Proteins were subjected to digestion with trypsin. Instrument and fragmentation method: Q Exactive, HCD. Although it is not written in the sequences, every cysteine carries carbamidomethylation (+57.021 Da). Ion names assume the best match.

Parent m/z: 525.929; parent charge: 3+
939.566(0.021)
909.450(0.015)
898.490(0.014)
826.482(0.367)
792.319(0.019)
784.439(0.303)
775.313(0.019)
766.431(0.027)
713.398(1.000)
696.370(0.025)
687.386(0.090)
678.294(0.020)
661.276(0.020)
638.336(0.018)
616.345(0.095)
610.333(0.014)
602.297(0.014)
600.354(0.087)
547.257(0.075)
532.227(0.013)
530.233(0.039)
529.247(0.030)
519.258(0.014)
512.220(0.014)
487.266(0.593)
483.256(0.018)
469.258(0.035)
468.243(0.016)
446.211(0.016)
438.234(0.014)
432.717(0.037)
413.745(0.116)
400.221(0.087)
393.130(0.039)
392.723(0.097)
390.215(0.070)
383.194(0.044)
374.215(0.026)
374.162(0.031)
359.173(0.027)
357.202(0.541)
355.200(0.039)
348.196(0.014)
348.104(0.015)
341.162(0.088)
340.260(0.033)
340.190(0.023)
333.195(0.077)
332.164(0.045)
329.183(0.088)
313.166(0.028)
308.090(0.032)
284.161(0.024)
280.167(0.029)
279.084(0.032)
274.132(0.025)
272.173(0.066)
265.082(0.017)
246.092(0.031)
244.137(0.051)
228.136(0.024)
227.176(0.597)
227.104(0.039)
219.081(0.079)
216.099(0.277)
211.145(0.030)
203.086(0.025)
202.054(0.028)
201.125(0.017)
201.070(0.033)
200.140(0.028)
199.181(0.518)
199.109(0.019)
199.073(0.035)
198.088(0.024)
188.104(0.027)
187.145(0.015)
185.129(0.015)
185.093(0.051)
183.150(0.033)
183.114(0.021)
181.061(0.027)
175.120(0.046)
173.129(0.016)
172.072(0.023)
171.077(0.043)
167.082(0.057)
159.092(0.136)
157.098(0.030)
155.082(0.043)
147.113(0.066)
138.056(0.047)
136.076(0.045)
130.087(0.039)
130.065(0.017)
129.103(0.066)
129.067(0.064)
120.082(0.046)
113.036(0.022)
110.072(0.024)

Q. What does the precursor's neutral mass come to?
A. 1574.765 Da. Working: subtract the proton mass 1.00728 from the m/z, then multiply by 3.

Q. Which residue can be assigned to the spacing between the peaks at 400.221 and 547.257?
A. Difference 147.036, in line with methionine (M) with oxidation (residue mass 147.035).

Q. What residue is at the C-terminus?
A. Lysine, symbol K.

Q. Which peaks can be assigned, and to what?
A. 147.113 is y1 +K, 333.195 is y2 +W, 390.215 is y3 +G, 487.266 is y4 +P, 244.137 is y4++, 600.354 is y5 +L, 687.386 is y6 +S, 784.439 is y7 +P, 392.723 is y7++, 216.099 is b2 +TN, 329.183 is b3 +L, 400.221 is b4 +A, 547.257 is b5 +M[+15.9949], 678.294 is b6 +M, 129.103 is y1-H2O, 130.087 is y1-NH3, 469.258 is y4-H2O, 766.431 is y7-H2O, 198.088 is b2-H2O, 199.073 is b2-NH3, 383.194 is b4-NH3, 483.256 is b5-CH4SO, 529.247 is b5-H2O, 530.233 is b5-NH3, 661.276 is b6-NH3, 775.313 is b7-NH3, 188.104 is a2, 519.258 is a5, 332.164 is internal LAM[+15.9949], 341.162 is internal PGW, 355.200 is internal SLPG, 393.130 is internal M[+15.9949]MN, 446.211 is internal NLAM[+15.9949], 638.336 is internal PSLPGW, 159.092 is Imm-W

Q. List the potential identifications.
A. TNLAM[+15.9949]MNPSLPGWK
Estimated probability: 0.99
Competing matches: none in contention
Probable second peptide in the scan: LILPELQAR [z=2] - 175.120 is y1, 227.176 is b2, 340.260 is b3, 374.215 is y3, 616.345 is y5, 713.398 is y6, 826.482 is y7, 939.566 is y8